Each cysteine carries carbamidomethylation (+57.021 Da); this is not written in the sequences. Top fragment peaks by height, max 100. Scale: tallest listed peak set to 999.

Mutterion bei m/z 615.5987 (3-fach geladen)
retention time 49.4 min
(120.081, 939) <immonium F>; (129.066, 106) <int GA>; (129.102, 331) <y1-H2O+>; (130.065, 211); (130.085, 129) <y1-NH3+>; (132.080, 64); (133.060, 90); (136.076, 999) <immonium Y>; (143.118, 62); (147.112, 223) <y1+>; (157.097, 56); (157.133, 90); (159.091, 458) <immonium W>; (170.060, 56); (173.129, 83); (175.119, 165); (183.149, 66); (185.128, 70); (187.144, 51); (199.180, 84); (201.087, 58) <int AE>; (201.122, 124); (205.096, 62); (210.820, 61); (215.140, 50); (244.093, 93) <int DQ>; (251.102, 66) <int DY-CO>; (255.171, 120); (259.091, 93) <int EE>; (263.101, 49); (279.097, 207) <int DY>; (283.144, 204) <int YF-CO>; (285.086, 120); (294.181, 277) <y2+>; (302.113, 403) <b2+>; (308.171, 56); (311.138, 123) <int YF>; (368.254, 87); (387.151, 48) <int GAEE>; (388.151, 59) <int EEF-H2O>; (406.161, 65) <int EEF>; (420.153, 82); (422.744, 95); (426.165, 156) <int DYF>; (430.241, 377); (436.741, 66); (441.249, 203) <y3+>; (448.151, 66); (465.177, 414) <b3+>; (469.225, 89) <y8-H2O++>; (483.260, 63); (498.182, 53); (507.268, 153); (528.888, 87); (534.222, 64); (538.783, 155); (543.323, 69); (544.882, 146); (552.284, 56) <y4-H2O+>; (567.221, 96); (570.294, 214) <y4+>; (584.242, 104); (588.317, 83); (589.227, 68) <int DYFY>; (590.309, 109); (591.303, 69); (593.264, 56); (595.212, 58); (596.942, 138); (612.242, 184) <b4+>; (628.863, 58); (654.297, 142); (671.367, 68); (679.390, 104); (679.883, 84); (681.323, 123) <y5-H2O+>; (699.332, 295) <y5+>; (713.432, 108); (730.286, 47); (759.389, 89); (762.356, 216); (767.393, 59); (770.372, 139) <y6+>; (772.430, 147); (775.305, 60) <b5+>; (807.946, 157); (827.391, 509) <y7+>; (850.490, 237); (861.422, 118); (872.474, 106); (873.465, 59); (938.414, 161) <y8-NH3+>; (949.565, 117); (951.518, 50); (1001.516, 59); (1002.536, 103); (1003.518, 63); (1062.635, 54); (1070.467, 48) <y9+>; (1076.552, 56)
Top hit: WDYFYDQGAEEFFK
Match confidence: 0.99
Molecular formula: C90H109N17O26
Matched intensity: 54%
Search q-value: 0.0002
Order not shown by the fragments: W1-D2, D6-Q7

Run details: The sample is from Arabidopsis thaliana. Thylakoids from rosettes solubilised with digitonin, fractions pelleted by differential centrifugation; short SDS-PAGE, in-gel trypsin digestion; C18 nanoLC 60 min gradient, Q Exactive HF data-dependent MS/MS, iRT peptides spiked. Sample conditions: strain: Col-0; genotype: wild type; material: thylakoid stroma lamellae fraction. The digest was prepared with trypsin. Fragmentation mode: HCD.